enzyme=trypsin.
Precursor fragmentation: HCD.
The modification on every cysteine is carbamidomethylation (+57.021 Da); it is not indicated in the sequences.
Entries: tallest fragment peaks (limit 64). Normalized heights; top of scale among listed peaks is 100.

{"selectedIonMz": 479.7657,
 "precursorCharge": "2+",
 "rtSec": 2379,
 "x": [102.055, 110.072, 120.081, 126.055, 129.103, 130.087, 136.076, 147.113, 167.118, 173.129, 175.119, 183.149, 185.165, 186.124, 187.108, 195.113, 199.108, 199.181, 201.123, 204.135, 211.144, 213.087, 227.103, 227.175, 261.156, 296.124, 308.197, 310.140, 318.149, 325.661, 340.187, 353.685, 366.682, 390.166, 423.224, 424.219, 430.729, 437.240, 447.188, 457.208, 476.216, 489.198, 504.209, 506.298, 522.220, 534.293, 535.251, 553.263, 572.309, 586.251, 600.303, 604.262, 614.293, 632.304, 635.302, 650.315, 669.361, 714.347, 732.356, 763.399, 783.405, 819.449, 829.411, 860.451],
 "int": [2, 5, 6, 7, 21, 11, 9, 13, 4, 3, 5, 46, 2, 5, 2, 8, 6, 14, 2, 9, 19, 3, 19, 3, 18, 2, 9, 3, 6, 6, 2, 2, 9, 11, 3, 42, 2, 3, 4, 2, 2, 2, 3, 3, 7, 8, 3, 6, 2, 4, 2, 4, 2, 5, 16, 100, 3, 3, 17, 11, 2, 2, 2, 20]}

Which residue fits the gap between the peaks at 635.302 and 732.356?
Between the peaks lies a gap of 97.054, matching proline (P), for which the residue mass is 97.053.

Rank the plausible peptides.
LLPPDFEK (95%)

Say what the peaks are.
147.11 -> y1 | 423.22 -> y3 | 635.30 -> y5 | 732.36 -> y6 | 366.68 -> y6(2+) | 227.18 -> b2 | 129.10 -> y1-H2O | 130.09 -> y1-NH3 | 714.35 -> y6-H2O | 199.18 -> a2 | 102.06 -> immonium E | 120.08 -> immonium F